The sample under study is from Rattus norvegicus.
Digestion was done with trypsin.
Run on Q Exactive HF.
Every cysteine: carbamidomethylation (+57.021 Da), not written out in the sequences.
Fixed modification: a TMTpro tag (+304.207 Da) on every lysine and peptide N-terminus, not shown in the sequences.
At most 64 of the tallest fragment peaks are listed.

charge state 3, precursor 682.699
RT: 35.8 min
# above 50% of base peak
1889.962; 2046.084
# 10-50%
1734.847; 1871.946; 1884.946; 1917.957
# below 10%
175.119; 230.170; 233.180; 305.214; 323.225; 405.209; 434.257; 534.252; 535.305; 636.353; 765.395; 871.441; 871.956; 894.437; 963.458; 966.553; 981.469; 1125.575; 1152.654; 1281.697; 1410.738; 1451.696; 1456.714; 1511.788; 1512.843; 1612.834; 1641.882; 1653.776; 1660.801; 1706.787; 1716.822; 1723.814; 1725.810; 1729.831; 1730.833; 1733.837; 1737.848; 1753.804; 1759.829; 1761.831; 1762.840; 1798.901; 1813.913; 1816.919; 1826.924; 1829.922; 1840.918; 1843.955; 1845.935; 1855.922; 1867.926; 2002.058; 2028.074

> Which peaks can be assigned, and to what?
2046.084 (parent+), 1612.834 (y(11)+), 175.119 (y(1)+), 1152.654 (y(7)+), 1281.697 (y(8)+), 1641.882 (b(9)+), 405.209 (y(3)+), 765.395 (b(4)+), 894.437 (b(5)+), 434.257 (b(1)+), 1512.843 (b(8)+), 1511.788 (y(10)+), 1410.738 (y(9)+), 966.553 (y(5)+), 981.469 (b(6)+), 636.353 (b(3)+), 534.252 (y(4)+), 305.214 (tag ion), 535.305 (b(2)+), 963.458 (b(6)-H2O+)

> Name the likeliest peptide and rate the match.
1. ETTEESVKETER (99%)

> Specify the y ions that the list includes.
y1, y3, y4, y5, y7, y8, y9, y10 and y11.